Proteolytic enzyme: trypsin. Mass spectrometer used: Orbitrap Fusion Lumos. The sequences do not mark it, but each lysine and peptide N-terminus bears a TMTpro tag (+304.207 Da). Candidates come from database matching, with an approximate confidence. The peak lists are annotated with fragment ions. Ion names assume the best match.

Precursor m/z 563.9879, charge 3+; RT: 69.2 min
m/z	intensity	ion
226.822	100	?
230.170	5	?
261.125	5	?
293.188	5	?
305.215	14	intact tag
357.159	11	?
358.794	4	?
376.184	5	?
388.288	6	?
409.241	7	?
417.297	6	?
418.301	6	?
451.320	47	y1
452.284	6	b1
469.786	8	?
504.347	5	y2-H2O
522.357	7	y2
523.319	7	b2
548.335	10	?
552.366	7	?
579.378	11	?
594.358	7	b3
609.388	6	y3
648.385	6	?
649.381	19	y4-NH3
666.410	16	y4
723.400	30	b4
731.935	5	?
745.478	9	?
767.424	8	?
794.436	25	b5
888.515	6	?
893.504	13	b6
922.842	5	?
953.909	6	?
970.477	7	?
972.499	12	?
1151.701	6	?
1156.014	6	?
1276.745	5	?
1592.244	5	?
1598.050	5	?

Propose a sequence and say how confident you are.
FAAQ[+0.9840]AVMGSAK (99%)

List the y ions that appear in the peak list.
y1, y2, y3 and y4.

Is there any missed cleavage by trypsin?
No missed sites.

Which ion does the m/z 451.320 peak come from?
m/z 451.320 corresponds to y1, i.e. the last residue (K), charge 1+.

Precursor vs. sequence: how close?
The calculated m/z comes out at 563.9878, for an error of +0.1 ppm.